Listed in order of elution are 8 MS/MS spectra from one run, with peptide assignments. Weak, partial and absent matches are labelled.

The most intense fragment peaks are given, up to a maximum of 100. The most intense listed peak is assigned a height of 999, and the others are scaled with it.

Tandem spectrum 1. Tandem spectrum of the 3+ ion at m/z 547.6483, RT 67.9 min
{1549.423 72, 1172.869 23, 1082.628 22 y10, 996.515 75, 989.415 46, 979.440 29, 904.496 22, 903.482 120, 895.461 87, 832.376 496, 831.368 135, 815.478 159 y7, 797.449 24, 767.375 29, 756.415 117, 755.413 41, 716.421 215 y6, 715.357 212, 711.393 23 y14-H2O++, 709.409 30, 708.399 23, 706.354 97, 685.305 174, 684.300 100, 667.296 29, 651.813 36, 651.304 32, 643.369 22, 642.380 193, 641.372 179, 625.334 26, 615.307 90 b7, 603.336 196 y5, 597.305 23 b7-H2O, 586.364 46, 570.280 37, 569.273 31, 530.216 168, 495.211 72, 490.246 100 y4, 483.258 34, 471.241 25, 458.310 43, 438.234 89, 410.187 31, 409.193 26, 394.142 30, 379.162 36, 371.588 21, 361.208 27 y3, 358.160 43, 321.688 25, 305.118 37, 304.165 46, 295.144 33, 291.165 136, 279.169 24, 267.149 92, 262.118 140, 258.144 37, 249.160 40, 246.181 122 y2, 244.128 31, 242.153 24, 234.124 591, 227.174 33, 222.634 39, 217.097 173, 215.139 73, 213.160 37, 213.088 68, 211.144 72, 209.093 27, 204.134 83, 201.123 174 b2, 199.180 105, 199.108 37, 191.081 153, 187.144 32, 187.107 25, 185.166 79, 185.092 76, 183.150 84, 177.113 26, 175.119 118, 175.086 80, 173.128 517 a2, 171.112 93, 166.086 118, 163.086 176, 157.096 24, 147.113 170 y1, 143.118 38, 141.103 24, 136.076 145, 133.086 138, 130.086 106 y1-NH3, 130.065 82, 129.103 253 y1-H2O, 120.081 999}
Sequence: TVSGVNGPLVILEDVK via the M+1 peak (0.99)

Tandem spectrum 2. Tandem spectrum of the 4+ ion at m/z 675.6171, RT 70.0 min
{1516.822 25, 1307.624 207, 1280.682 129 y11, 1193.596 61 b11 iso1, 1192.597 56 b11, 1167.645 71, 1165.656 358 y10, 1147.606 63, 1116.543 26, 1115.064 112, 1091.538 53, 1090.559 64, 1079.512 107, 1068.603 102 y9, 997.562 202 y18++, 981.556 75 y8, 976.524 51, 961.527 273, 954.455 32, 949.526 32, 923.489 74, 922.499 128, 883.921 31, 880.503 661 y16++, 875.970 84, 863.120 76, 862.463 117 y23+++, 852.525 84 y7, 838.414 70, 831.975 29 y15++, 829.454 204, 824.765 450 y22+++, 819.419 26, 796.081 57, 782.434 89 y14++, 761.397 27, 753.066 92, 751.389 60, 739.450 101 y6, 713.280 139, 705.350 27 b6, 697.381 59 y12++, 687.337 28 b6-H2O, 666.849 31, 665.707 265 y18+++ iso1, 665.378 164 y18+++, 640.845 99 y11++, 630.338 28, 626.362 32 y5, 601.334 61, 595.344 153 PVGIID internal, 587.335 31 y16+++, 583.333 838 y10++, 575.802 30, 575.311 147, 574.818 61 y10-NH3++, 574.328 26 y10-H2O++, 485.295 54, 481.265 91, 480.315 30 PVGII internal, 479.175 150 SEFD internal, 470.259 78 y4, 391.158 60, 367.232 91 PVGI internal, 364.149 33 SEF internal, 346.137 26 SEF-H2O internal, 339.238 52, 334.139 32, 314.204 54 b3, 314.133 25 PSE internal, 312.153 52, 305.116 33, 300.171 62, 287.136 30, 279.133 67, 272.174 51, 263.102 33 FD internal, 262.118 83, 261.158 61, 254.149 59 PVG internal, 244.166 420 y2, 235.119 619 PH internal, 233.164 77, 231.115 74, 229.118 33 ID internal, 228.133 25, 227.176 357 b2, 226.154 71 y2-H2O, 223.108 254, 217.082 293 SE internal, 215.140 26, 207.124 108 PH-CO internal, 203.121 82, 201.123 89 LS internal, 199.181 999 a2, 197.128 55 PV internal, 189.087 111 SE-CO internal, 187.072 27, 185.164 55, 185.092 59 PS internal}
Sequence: ILSEFDPHPVGIIDPSELLRPEPK via the M+1 peak (0.99)

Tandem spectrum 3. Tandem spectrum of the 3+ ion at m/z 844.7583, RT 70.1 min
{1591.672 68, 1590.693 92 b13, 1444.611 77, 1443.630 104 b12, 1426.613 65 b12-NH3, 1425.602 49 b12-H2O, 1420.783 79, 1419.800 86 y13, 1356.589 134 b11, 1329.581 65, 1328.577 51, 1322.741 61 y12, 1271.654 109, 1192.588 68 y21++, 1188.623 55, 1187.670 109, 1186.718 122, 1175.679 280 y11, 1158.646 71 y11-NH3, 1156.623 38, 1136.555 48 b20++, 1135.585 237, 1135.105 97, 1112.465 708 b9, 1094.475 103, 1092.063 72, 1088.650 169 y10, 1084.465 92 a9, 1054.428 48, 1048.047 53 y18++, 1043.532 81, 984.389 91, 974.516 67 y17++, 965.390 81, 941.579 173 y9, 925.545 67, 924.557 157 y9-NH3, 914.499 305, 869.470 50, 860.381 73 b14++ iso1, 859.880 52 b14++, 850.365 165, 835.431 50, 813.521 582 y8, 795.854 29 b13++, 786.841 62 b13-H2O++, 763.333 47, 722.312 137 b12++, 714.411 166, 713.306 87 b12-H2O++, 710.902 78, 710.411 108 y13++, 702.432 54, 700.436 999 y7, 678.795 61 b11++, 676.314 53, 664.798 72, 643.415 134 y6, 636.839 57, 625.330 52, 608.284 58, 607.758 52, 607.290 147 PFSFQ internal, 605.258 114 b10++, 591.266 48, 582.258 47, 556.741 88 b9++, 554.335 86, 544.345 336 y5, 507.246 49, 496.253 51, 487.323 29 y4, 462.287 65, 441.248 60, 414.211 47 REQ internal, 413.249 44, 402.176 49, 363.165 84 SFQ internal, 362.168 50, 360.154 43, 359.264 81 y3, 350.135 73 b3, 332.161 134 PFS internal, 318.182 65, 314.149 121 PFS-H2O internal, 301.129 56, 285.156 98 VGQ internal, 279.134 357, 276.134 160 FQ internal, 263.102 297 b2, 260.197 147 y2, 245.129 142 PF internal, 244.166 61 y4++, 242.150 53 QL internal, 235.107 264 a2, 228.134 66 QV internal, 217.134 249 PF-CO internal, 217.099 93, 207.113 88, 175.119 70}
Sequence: FDSSFDREQPFSFQLGVGQVIK via the M+1 peak (0.99)

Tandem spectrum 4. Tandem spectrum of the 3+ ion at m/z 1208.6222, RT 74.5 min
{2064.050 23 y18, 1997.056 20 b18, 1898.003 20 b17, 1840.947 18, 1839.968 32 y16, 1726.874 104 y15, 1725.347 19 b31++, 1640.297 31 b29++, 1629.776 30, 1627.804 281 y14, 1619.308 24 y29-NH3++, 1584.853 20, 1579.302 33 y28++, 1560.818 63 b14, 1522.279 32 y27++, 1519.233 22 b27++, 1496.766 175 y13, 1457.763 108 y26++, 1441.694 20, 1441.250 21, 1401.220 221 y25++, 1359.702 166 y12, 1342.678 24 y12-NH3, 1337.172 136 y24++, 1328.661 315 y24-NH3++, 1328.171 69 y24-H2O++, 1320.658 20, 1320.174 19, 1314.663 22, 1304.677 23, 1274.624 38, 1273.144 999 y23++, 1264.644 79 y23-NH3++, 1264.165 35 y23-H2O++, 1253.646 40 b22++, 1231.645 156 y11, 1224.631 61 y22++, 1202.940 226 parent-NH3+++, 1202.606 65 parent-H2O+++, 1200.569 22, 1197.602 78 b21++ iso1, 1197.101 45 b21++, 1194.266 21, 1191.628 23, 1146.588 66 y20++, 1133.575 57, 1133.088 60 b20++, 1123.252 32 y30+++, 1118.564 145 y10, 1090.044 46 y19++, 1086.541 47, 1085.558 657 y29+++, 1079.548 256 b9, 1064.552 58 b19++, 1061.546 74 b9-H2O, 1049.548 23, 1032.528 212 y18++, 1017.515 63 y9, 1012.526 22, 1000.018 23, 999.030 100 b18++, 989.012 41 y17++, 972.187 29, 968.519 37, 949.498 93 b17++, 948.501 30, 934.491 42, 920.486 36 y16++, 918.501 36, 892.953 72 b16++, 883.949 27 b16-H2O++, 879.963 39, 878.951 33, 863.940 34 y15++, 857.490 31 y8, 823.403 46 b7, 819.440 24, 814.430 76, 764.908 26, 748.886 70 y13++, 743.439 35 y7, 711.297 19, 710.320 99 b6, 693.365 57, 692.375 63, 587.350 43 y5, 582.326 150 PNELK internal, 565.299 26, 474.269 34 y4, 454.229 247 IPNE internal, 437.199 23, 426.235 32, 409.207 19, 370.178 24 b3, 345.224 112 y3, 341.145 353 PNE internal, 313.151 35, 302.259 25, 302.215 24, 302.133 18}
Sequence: C(pyrocam)IIPNELKQPGVIDSHLVMHQLTC(cam)NGVLEGIR (0.70) or none of these (0.30)

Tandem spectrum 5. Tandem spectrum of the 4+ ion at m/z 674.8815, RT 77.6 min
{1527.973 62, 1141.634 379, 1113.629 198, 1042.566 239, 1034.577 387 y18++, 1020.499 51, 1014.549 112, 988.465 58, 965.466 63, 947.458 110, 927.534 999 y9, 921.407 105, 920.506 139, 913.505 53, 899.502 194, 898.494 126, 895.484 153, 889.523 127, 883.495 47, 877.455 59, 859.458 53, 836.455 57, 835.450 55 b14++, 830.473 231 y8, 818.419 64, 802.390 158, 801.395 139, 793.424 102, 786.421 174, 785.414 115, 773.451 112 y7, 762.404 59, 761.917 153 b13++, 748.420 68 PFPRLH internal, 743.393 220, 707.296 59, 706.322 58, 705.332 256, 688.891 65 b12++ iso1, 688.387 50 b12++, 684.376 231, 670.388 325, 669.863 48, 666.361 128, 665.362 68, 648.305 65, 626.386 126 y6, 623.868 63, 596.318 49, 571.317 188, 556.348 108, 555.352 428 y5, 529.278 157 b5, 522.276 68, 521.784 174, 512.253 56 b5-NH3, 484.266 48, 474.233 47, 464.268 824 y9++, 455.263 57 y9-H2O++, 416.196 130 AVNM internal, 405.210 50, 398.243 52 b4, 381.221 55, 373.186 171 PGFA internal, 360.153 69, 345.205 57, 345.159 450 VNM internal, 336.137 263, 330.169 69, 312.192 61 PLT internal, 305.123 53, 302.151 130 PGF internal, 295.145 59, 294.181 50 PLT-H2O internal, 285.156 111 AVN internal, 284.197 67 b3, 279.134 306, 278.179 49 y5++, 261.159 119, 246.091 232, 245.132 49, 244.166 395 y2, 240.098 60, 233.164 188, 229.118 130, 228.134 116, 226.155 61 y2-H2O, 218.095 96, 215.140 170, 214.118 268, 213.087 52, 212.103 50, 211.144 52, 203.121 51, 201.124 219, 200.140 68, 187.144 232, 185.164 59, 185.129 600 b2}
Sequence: LAVNMVPFPRLHFFVPGFAPLTPK via the M+1 peak (0.99)

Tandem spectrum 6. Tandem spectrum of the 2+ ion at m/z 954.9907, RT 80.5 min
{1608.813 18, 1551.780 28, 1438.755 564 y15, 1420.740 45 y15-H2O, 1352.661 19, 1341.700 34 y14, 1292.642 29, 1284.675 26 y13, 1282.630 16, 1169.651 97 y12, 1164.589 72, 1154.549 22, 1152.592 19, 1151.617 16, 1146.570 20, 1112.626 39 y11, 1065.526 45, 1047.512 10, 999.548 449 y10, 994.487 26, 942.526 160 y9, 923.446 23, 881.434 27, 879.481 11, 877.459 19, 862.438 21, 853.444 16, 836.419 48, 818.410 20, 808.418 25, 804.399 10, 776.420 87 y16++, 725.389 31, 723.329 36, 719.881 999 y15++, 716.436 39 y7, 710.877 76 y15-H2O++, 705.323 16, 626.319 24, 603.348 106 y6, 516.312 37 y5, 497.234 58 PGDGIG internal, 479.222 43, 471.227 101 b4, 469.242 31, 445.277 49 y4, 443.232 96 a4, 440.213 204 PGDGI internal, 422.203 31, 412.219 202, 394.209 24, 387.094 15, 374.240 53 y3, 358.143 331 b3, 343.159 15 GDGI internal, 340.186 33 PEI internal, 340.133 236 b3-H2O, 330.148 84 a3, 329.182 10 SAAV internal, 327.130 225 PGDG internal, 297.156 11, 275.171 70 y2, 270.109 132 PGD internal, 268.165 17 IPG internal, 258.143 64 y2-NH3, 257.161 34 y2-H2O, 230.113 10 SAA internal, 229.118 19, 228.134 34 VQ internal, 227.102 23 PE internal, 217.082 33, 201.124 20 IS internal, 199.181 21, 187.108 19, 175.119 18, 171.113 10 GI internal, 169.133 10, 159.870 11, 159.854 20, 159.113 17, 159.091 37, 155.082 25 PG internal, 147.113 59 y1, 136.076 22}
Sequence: C(pyrocam)TIIPGDGIGPEISAAVQK (0.70) or none of these (0.30)

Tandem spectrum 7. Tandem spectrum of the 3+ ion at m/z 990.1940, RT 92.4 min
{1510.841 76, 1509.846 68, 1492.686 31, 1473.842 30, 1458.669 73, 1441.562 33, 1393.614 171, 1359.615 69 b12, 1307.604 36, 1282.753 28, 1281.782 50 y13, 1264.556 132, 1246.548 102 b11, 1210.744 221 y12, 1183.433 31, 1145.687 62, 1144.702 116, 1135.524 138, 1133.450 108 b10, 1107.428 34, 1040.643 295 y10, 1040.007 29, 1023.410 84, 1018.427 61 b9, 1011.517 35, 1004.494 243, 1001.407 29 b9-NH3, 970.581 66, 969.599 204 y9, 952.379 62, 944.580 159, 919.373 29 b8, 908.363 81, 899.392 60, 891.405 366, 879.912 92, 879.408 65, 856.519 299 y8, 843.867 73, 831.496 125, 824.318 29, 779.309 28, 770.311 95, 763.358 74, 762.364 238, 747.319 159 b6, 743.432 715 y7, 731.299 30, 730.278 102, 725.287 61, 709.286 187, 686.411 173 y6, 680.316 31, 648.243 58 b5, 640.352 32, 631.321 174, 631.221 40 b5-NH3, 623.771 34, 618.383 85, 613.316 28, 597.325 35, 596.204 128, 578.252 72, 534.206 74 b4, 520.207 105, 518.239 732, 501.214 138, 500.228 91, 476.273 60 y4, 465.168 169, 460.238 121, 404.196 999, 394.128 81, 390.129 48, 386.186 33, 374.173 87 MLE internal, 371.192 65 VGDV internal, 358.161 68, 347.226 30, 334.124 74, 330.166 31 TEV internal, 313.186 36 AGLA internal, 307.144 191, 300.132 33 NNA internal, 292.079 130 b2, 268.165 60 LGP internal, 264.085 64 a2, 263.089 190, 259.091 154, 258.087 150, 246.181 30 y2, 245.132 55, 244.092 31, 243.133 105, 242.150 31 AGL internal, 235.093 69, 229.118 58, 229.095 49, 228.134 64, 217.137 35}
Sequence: C(cam)MLENVGDVDLLVNNAGLAILGPLTEVK via the M+1 peak (0.90) or C(cam)MLENVGDVDLLVN(deam)NAGLAILGPLTEVK (0.05)

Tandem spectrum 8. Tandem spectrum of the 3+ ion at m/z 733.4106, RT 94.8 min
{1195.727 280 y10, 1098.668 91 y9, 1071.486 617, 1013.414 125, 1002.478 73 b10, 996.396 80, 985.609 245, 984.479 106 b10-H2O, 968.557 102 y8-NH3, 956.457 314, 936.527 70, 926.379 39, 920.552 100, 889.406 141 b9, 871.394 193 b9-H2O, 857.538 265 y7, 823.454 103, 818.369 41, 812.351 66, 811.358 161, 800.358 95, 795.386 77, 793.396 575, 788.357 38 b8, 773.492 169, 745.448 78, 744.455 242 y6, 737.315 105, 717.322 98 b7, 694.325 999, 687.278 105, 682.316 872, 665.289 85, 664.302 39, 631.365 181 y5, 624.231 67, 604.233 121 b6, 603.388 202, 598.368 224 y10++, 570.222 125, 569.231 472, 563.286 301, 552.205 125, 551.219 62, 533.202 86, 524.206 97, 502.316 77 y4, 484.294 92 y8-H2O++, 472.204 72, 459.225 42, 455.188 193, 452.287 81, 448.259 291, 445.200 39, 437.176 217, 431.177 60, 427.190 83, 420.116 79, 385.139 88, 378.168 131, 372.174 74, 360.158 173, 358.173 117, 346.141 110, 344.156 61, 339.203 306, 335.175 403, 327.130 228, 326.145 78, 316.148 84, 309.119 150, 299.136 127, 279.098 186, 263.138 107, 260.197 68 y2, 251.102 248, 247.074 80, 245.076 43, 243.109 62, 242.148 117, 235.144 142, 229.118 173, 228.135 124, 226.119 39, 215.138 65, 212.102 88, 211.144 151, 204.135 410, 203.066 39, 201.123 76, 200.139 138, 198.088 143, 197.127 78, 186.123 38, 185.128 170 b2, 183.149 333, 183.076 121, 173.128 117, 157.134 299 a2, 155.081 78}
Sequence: AISGC(cam)DIATLPIQLIEELIK via the M+1 peak (0.99)

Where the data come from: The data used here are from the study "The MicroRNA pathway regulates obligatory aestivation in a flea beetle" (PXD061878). The sample comes from Psylliodes chrysocephalus. Peptides were produced with trypsin as the protease. Fragmentation by HCD; spectra measured on Q Exactive.